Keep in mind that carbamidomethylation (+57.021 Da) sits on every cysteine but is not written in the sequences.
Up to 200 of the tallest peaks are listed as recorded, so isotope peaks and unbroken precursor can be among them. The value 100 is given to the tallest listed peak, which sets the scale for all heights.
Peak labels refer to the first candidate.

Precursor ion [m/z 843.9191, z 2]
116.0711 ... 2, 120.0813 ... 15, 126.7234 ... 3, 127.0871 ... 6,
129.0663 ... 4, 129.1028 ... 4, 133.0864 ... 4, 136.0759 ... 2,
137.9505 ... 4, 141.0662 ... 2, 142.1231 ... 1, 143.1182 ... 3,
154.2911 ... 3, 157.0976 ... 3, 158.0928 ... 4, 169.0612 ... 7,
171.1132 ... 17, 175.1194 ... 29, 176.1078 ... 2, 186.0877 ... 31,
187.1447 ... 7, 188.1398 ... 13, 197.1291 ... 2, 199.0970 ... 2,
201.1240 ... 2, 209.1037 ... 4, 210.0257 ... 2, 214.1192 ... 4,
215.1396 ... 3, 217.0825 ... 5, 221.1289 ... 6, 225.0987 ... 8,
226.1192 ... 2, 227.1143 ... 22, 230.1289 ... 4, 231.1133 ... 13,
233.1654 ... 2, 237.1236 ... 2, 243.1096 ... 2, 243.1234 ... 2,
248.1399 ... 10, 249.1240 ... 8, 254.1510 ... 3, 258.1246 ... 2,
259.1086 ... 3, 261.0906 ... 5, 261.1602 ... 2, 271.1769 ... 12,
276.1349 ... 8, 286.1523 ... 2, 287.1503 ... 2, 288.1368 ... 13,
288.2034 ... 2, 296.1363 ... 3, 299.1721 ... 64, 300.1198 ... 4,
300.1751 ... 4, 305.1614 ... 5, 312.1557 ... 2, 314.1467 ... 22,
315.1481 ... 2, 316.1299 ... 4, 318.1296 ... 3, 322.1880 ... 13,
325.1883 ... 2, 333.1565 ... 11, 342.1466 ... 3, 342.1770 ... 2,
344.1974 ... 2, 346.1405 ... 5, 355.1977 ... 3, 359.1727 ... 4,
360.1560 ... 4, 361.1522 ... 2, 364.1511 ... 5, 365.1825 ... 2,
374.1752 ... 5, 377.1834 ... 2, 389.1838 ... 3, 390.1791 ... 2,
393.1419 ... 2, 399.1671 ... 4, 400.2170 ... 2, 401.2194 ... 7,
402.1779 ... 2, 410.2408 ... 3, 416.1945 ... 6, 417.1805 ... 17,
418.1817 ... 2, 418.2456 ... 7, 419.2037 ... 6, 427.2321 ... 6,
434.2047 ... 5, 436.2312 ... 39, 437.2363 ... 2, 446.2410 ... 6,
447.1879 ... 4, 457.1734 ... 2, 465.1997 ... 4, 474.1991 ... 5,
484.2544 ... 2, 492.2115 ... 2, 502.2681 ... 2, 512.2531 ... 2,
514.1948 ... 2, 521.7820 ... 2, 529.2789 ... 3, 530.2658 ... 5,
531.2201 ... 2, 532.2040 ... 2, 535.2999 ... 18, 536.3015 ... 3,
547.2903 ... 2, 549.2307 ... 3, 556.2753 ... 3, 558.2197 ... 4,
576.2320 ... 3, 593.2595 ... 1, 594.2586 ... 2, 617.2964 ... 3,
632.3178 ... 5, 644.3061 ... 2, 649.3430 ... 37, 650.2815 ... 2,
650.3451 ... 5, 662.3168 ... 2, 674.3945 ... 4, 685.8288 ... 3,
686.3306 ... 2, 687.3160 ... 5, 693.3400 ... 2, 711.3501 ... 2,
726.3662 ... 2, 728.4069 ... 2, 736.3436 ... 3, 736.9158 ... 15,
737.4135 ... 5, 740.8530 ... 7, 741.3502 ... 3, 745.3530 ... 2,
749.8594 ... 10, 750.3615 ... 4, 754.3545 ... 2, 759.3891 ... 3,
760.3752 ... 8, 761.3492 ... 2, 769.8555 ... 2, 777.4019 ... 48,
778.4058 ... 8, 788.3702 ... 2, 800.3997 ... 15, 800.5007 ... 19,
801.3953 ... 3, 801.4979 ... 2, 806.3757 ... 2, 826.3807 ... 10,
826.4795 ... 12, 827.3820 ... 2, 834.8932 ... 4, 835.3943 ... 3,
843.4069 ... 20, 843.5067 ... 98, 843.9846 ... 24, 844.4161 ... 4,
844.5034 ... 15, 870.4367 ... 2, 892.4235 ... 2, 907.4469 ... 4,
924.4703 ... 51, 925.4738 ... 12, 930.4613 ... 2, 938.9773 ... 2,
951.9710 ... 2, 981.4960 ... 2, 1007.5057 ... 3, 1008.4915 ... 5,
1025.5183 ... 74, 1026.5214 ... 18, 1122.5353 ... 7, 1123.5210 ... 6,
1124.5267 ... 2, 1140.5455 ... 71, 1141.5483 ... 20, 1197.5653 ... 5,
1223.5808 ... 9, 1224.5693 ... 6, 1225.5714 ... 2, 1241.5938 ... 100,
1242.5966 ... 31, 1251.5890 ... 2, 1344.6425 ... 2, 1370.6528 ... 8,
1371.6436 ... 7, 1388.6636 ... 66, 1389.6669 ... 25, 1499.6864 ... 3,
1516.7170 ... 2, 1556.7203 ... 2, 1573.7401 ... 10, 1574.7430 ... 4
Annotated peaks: 120.0813 (imm(F)), 143.1182 (a2), 158.0928 (y1-NH3), 171.1132 (b2), 175.1194 (y1), 186.0877 (GQ internal), 214.1192 (NV internal), 217.0825 (TD internal), 221.1289 (FT-CO internal), 231.1133 (FT-H2O internal), 243.1096 (QN internal), 248.1399 (QF-CO internal), 249.1240 (FT internal), 271.1769 (a3), 276.1349 (QF internal), 299.1721 (b3), 300.1198 (TDT-H2O internal), 300.1751 (b3 iso1), 305.1614 (y2-NH3), 318.1296 (TDT internal), 322.1880 (y2), 333.1565 (GQF internal), 342.1770 (QNV internal), 346.1405 (FTD-H2O internal), 359.1727 (QFT-H2O internal), 364.1511 (FTD internal), 377.1834 (QFT internal), 390.1791 (FQN internal), 418.2456 (a4), 419.2037 (y3-NH3), 434.2047 (GQFT internal), 436.2312 (y3), 437.2363 (y3 iso1), 446.2410 (b4), 465.1997 (FTDT internal), 492.2115 (QFTD internal), 529.2789 (b5-H2O), 530.2658 (b5-NH3), 535.2999 (y4), 536.3015 (y4 iso1), 547.2903 (b5), 632.3178 (y5-NH3), 644.3061 (b6-H2O), 649.3430 (y5), 650.3451 (y5 iso1), 662.3168 (b6), 685.8288 (y11-H2O^2+), 686.3306 (y11-H2O^2+ iso1), 745.3530 (b7-H2O), 749.8594 (y12-H2O^2+), 750.3615 (y12-H2O^2+ iso1), 760.3752 (y6-NH3), 777.4019 (y6), 778.4058 (y6 iso1), 892.4235 (b8-H2O), 907.4469 (y7-NH3), 924.4703 (y7), 925.4738 (y7 iso1), 1007.5057 (y8-H2O), 1008.4915 (y8-NH3), 1025.5183 (y8), 1026.5214 (y8 iso1), 1122.5353 (y9-H2O), 1123.5210 (y9-NH3), 1124.5267 (y9-NH3 iso1), 1140.5455 (y9), 1141.5483 (y9 iso1), 1223.5808 (y10-H2O), 1224.5693 (y10-NH3), 1225.5714 (y10-NH3 iso1), 1241.5938 (y10), 1242.5966 (y10 iso1), 1370.6528 (y11-H2O), 1388.6636 (y11), 1389.6669 (y11 iso1), 1499.6864 (y12-NH3), 1516.7170 (y12), 1556.7203 (y13-NH3), 1573.7401 (y13), 1574.7430 (y13 iso1)
Candidate: IGQFTDTFQNVNFR (prob. 0.99)
Elemental formula: C76H111N21O23
Theoretical neutral mass: 1685.8162 Da
Bonds covered: 13 of 13
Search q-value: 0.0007
From protein: PEP-CTERM protein-sorting domain-containing protein (NITINOP_3193, A0A0S4KVL6)
Position in protein: 111-124
Species: Candidatus Nitrospira
Precursor neutral mass: 1685.824 Da
Order not fixed by the main ion series: none

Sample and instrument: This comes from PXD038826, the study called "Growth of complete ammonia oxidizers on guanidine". The biological material was derived from Candidatus Nitrospira inopinata. Protease for the digest: trypsin. Acquisition details: instrument Q Exactive HF, fragmentation HCD.